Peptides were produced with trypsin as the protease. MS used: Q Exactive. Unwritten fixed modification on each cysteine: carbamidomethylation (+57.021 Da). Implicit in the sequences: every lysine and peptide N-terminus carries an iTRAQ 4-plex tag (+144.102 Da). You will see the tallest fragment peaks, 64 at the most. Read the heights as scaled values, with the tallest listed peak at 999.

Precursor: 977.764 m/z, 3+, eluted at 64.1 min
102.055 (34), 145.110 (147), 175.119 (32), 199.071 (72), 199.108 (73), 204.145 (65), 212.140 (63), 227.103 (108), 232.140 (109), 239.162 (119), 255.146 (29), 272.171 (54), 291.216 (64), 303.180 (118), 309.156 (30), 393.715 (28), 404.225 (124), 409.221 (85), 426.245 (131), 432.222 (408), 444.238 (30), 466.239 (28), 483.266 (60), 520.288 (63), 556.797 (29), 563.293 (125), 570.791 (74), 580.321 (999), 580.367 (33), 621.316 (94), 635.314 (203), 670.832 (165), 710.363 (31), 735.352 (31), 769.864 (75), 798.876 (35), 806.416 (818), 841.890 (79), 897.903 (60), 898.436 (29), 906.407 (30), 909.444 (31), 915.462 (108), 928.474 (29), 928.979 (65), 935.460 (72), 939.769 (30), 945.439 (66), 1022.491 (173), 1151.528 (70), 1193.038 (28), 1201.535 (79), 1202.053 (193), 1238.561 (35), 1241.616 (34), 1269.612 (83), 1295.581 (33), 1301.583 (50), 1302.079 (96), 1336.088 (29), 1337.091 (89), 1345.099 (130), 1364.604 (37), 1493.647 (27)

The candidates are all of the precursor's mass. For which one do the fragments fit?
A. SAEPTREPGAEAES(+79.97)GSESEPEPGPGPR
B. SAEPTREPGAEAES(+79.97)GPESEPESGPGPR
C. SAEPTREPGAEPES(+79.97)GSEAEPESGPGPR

Answer: A

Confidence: 0.99
Peak labels:
immonium E 102.055
whole tag 145.110
y(1) 175.119
int. PT 199.108
a(1) 204.145
int. EP 227.103
b(1) 232.140
y(2)-NH3 255.146
y(2) 272.171
b(2) 303.180
int. PGPG 309.156
b(6) 2+ 393.715
a(3) 404.225
y(4)-NH3 409.221
y(4) 426.245
b(3) 432.222
y(5)-NH3 466.239
y(5) 483.266
y(6)-NH3 563.293
b(10) 2+ 570.791
y(6) 580.321
b(11) 2+ 635.314
b(12) 2+ 670.832
b(13) 2+ 735.352
b(14)-H3PO4 2+ 769.864
y(8) 806.416
b(16)-H3PO4 2+ 841.890
b(7)-NH3 898.436
b(17)-H3PO4 2+ 906.407
b(7) 915.462
y(9) 935.460
y(10) 1022.491
y(11) 1151.528
y(24)-H3PO4 2+ 1201.535
y(12) 1238.561
a(11) 1241.616
b(11) 1269.612
y(13) 1295.581
y(26)-H3PO4 2+ 1301.583
y(26)-H3PO4 2+ M+1 1302.079
y(14)-H3PO4 1364.604
y(15)-H3PO4 1493.647